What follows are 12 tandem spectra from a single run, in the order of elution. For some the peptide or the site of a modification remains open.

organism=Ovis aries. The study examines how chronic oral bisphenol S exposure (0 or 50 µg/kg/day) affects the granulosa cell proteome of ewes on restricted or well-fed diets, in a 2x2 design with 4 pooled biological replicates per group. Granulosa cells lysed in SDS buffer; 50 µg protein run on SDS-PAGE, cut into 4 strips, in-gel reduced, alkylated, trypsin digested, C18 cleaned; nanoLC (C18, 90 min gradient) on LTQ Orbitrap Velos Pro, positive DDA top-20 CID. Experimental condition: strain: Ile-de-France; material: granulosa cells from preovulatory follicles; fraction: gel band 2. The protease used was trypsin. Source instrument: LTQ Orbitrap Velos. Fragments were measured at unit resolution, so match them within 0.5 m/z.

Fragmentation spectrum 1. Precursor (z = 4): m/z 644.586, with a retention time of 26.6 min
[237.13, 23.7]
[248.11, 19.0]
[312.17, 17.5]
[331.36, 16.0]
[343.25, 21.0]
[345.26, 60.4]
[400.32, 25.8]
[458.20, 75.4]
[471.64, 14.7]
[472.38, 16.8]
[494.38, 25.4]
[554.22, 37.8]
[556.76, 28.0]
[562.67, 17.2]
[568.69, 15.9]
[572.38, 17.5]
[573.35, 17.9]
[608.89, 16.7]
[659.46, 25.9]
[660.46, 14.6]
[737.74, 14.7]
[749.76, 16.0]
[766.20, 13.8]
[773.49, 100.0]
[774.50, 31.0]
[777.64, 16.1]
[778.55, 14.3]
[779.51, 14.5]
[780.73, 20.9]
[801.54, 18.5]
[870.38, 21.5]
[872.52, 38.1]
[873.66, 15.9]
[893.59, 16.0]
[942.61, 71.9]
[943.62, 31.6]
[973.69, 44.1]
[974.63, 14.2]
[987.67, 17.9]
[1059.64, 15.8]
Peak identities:
| m/z | ion |
|---|---|
| 248.11 | y2 |
| 312.17 | b3 |
| 345.26 | y3 |
| 458.20 | y4 |
| 554.22 | b5 |
| 568.69 | b14 3+ |
| 572.38 | y5 |
| 659.46 | y6 |
| 660.46 | y6 iso1 |
| 737.74 | b12 2+ |
| 773.49 | y7 |
| 774.50 | y7 iso1 |
| 872.52 | y8 |
| 873.66 | y8 iso1 |
| 973.69 | y9 |
| 974.63 | y9 iso1 |
| 1059.64 | b18 2+ |
Proposed peptide: SSHLEKHQLYIHETVNSNIPTK, 0.99
Mods: none
Share of listed intensity explained: 53%
Observed mass: 2574.315 Da
Peptide ends: one end was not made by the enzyme

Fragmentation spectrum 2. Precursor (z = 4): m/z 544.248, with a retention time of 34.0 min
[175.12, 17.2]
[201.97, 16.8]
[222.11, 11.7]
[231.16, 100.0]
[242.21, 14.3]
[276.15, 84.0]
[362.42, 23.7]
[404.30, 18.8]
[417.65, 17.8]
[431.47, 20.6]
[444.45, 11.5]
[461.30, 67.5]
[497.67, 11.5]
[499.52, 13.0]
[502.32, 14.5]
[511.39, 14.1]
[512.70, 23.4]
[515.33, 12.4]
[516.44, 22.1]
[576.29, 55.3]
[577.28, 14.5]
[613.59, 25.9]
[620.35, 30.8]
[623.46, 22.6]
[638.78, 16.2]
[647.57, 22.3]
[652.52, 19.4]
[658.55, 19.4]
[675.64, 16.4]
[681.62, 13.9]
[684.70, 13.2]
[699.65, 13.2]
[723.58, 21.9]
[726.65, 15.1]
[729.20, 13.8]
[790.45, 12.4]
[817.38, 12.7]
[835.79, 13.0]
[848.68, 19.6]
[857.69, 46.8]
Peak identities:
| m/z | ion |
|---|---|
| 175.12 | y1 |
| 231.16 | y4 2+ |
| 276.15 | y2 |
| 362.42 | y6 2+ or y9-H2O 3+ |
| 404.30 | y3 |
| 461.30 | y4 |
| 576.29 | y5 |
| 577.28 | y5 iso1 |
| 684.70 | y11 2+ |
| 726.65 | b12 2+ or y12-NH3 2+ |
| 857.69 | b14 2+ |
Proposed peptide: NSDGFFTHKLHEFDGKTR, carrying a calcium ion in place of two protons (+37.947 Da) at an undetermined site, 0.40
Observed mass: 2172.963 Da

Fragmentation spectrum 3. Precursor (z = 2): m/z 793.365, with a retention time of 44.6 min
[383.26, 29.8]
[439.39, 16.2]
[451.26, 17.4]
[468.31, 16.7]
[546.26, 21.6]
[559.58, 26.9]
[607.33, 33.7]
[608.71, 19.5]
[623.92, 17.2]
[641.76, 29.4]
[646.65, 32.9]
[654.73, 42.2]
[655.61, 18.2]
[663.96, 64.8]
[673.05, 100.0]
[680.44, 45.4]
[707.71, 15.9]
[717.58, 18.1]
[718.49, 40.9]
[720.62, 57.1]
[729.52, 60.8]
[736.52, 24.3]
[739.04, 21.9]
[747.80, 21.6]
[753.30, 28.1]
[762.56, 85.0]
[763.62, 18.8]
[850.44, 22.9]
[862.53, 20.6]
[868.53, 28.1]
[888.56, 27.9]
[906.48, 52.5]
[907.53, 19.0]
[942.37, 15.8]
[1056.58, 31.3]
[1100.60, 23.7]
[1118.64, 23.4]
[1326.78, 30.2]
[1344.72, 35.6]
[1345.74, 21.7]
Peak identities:
| m/z | ion |
|---|---|
| 451.26 | b4-NH3 |
| 468.31 | b4 |
| 673.05 | y11 2+ |
| 718.49 | b6 |
| 720.62 | b12 2+ |
| 868.53 | y7 |
| 1100.60 | y9-H2O |
| 1118.64 | y9 |
| 1344.72 | y11 |
| 1345.74 | y11 iso1 |
Proposed peptide: LKPEPDTLC[+57.0215]AEFK with a calcium ion in place of two protons (+37.947 Da); the site is not settled, 0.90
Observed mass: 1584.715 Da

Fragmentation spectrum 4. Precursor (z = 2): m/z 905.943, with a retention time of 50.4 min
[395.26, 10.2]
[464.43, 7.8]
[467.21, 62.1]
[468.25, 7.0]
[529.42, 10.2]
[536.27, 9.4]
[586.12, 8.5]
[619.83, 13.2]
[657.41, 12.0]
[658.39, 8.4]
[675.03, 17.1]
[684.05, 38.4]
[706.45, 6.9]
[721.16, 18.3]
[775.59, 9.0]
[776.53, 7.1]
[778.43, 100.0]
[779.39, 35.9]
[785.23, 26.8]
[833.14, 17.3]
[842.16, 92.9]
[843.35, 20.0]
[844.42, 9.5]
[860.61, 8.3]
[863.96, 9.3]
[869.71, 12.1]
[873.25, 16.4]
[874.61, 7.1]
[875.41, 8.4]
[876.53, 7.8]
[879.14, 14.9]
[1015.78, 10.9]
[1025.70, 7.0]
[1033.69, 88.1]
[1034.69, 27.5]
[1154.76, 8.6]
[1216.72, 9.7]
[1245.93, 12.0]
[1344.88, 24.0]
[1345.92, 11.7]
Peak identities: none made
Proposed peptide: none found
Observed mass: 1809.871 Da

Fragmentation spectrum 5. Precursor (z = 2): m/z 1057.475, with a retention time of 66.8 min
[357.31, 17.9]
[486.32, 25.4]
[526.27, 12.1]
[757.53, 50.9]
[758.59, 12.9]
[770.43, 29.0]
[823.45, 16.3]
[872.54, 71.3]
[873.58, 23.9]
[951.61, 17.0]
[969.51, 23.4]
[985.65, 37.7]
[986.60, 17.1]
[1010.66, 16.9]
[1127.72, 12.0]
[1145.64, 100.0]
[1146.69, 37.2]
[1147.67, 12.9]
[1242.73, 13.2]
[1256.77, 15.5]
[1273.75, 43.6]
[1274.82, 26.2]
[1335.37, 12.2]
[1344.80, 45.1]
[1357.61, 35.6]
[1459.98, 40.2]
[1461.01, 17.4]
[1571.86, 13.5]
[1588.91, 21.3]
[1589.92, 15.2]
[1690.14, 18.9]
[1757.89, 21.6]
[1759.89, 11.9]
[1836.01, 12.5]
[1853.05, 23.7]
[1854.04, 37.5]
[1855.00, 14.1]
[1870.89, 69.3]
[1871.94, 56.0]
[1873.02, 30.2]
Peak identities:
| m/z | ion |
|---|---|
| 357.31 | y3 |
| 486.32 | y4 |
| 526.27 | b4 |
| 757.53 | y7 |
| 758.59 | y7 iso1 |
| 770.43 | b6 |
| 823.45 | b7-H2O |
| 872.54 | y8 |
| 873.58 | y8 iso1 |
| 969.51 | b8 |
| 985.65 | y9 |
| 986.60 | y9 iso1 |
| 1127.72 | y10-H2O |
| 1145.64 | y10 |
| 1146.69 | y10 iso1 |
| 1242.73 | b10 |
| 1256.77 | y11-NH3 |
| 1273.75 | y11 |
| 1274.82 | y11 iso1 |
| 1344.80 | y12 |
| 1357.61 | b11 |
| 1459.98 | y13 |
| 1461.01 | y13 iso1 |
| 1571.86 | y14-NH3 |
| 1588.91 | y14 |
| 1589.92 | y14 iso1 |
| 1757.89 | b15 |
| 1836.01 | y16-NH3 |
| 1853.05 | y16 |
| 1870.89 | b16 |
| 1871.94 | b16 iso1 |
Proposed peptide: C[+71.0371]SYTEDAQC[+57.0215]IDGTIEIPK, 0.70
Observed mass: 2112.935 Da

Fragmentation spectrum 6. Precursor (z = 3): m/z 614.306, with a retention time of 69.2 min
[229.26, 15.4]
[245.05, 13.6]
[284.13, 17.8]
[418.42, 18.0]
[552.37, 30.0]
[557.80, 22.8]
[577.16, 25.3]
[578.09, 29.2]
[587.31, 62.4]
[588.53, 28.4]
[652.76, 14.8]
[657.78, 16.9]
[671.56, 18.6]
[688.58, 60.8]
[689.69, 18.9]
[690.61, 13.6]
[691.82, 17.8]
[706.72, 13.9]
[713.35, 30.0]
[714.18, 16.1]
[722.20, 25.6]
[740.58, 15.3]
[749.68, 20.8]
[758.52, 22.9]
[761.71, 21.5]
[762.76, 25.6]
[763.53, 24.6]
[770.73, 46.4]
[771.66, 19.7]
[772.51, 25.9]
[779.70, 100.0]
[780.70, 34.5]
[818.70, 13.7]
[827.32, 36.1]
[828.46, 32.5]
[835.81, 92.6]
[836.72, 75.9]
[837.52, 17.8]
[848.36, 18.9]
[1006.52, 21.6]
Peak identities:
| m/z | ion |
|---|---|
| 284.13 | b3 |
| 418.42 | y7 2+ |
| 557.80 | y14 3+ |
| 587.31 | y5 |
| 657.78 | y11 2+ |
| 671.56 | y6-NH3 |
| 688.58 | y6 |
| 689.69 | y6 iso1 |
| 722.20 | y12 2+ |
| 779.70 | y13 2+ |
| 835.81 | y7 or y14 2+ |
| 848.36 | b15 2+ |
| 1006.52 | b9 |
Proposed peptide: GLIDEVNQDFTGRINK with a sodium ion in place of a proton (+21.982 Da) (unlocalised), 0.40
Observed mass: 1839.896 Da

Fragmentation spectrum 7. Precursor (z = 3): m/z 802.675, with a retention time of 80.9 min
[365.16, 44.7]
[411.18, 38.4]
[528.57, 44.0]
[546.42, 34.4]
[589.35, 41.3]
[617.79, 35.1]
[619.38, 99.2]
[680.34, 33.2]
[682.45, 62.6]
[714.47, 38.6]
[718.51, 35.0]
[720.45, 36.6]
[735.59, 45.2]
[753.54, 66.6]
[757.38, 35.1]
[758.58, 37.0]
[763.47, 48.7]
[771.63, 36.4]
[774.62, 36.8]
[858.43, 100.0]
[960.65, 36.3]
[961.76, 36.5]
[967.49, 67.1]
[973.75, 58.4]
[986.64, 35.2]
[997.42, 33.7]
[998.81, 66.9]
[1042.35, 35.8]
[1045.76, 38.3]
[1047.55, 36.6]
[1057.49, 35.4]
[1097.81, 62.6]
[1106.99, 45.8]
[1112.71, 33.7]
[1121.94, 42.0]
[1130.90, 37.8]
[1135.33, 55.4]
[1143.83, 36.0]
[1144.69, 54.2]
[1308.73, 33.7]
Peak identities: none made
Proposed peptide: not identified
Observed mass: 2405.003 Da

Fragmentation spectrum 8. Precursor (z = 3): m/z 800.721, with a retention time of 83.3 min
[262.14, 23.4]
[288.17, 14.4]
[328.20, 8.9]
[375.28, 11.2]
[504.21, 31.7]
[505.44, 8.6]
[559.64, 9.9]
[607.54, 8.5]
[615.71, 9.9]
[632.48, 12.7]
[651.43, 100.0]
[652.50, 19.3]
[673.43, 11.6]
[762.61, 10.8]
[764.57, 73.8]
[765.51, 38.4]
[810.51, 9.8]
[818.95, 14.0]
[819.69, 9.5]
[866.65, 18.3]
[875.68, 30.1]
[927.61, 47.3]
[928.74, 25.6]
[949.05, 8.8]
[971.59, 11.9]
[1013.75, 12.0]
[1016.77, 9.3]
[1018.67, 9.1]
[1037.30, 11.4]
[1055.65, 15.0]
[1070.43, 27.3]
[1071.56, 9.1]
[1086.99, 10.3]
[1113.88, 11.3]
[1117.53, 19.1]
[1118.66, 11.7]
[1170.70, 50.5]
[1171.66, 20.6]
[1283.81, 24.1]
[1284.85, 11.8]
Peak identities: none made
Proposed peptide: unknown
Observed mass: 2399.141 Da

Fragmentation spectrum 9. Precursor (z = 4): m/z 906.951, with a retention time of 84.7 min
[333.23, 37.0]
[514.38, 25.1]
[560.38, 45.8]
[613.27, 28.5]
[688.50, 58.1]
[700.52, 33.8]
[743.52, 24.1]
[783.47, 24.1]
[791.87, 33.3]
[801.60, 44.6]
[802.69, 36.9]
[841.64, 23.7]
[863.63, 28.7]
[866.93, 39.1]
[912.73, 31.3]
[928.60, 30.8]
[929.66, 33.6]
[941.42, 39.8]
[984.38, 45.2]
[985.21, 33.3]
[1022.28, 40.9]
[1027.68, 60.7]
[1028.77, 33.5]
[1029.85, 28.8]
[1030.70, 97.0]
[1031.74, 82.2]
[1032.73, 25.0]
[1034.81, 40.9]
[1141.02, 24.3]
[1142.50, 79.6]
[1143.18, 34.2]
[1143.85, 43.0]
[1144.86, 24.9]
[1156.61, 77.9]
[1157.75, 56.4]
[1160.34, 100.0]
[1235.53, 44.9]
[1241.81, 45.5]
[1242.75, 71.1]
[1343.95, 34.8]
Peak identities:
| m/z | ion |
|---|---|
| 333.23 | y2 |
| 514.38 | b9 2+ |
| 560.38 | y4 |
| 688.50 | y5 |
| 700.52 | b6 |
| 783.47 | y6-H2O |
| 801.60 | y6 |
| 866.93 | y22 3+ |
| 928.60 | b8 |
| 929.66 | y7 |
| 984.38 | y16 2+ |
| 1027.68 | b9 |
| 1028.77 | b9 iso1 |
| 1030.70 | y8 |
| 1034.81 | y17 2+ |
| 1141.02 | y29-H2O 3+ |
| 1142.50 | y19 2+ |
| 1143.85 | y9 |
| 1144.86 | y9 iso1 |
| 1156.61 | b10 |
| 1157.75 | b10 iso1 |
| 1160.34 | b21 2+ |
| 1235.53 | y21 2+ |
| 1241.81 | b22 2+ |
Proposed peptide: SVEDLRNNVESVSQTSSSTFEYITQLKNIWK with a sodium ion in place of a proton (+21.982 Da) (unlocalised), 0.90
Observed mass: 3623.775 Da

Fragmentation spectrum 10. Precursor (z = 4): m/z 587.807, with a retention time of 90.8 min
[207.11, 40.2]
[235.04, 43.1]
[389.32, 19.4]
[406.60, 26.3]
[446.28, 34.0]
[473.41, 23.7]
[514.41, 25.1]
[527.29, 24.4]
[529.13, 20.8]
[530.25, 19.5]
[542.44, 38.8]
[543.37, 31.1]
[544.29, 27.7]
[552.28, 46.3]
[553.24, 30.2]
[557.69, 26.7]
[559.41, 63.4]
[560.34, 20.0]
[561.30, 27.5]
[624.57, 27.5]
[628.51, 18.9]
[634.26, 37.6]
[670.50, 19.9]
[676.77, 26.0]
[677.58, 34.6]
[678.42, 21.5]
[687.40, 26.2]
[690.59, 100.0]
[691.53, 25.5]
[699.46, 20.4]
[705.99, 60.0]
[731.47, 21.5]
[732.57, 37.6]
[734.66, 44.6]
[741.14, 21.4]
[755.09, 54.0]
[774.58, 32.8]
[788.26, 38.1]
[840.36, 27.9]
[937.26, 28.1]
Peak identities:
| m/z | ion |
|---|---|
| 207.11 | a2 |
| 235.04 | b2 |
| 389.32 | y3 |
| 446.28 | y4 |
| 559.41 | y5 |
| 560.34 | y5 iso1 |
| 634.26 | y11 2+ |
| 677.58 | b6 |
| 687.40 | y6 |
| 690.59 | y12 2+ |
| 731.47 | b12 2+ |
| 734.66 | y19 3+ |
| 755.09 | y13 2+ |
| 774.58 | y7 |
| 788.26 | b13 2+ |
| 840.36 | b7 |
| 937.26 | y16 2+ |
Proposed peptide: FSIKSNYELIDILSQLGIEK with a calcium ion in place of two protons (+37.947 Da); the site is not settled, 0.90
Observed mass: 2347.199 Da

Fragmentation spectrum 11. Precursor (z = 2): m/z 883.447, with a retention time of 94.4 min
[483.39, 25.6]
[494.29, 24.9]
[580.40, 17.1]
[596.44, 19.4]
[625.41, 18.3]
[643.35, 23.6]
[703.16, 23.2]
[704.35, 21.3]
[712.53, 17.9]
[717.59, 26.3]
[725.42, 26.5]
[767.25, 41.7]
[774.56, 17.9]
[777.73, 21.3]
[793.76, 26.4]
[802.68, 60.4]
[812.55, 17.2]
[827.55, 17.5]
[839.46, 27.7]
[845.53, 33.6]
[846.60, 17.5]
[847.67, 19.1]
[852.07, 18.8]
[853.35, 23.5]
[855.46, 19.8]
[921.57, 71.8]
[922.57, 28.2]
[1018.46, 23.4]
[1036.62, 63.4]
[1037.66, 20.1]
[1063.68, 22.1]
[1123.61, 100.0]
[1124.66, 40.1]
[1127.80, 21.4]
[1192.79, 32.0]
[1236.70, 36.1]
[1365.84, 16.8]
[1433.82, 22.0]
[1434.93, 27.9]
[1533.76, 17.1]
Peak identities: none made
Proposed peptide: not identified
Observed mass: 1764.879 Da

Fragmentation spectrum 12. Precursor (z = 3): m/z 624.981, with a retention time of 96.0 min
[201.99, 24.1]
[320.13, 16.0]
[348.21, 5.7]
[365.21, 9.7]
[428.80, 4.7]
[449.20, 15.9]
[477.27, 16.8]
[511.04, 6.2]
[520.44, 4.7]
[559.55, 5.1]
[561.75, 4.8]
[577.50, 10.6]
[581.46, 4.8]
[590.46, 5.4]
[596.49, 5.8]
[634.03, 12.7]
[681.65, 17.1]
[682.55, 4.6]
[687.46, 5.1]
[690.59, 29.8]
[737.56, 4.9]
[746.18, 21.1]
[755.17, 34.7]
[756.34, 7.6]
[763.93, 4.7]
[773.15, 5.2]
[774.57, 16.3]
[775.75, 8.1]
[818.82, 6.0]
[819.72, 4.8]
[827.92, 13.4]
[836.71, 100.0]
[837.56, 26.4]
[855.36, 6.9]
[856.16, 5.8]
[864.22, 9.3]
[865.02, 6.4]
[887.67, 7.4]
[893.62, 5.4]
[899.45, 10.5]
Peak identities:
| m/z | ion |
|---|---|
| 201.99 | b2 |
| 348.21 | b3-NH3 |
| 365.21 | b3 |
| 477.27 | b4-NH3 |
| 559.55 | y5 |
| 577.50 | y10 2+ |
| 634.03 | y11 2+ |
| 681.65 | y12-H2O 2+ |
| 687.46 | y6 |
| 690.59 | y12 2+ |
| 746.18 | y13-H2O 2+ |
| 755.17 | y13 2+ |
| 774.57 | y7 |
| 775.75 | y7 iso1 |
| 836.71 | y14 2+ |
| 864.22 | b15 2+ |
| 887.67 | y8 |
| 893.62 | y15 2+ |
Proposed peptide: SNYELIDILSQLGIEK with a calcium ion in place of two protons (+37.947 Da); the site is not settled, 0.90
Observed mass: 1871.921 Da